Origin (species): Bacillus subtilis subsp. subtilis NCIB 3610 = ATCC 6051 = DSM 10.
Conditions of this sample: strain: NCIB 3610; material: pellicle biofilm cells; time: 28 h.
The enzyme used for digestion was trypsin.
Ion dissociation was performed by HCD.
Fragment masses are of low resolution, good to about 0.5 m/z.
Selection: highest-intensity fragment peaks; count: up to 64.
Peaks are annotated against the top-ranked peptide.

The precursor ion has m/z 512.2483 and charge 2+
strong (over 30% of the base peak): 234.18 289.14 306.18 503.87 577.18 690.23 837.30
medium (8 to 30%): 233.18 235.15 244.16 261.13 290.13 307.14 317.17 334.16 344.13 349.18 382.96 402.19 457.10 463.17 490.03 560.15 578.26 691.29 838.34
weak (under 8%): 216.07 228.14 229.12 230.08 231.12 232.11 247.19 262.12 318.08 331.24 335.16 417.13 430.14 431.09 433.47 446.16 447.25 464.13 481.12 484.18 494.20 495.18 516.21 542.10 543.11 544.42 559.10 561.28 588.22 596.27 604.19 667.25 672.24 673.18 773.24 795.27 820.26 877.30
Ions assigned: 234.18 y2+; 349.18 y3+; 463.17 y4+; 232.11 y4++; 577.18 y5+; 289.14 y5++; 690.23 y6+; 837.30 y7+; 334.16 b2+; 447.25 b3+; 561.28 b4+; 877.30 b7+; 216.07 y2-H2O+; 446.16 y4-NH3+; 560.15 y5-NH3+; 672.24 y6-H2O+; 773.24 b6-NH3+; 306.18 a2+; 464.13 y4+ iso1; 578.26 y5+ iso1; 691.29 y6+ iso1; 838.34 y7+ iso1
Proposed peptide: WFINNDSK
Posterior probability: 0.99
Alternative assignments: none close
Modified residues: none
Monoisotopic mass: 1022.4821 Da
Precursor error: -0.1 ppm
Matched intensity: 65%
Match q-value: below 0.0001
Protein: SPbeta prophage-derived aminoglycoside N(3')-acetyltransferase-like protein YokD (yokD, O32003)
Protein's organism: Bacillus subtilis
Neutral mass: 1022.482 Da
Residues the ladder does not order: none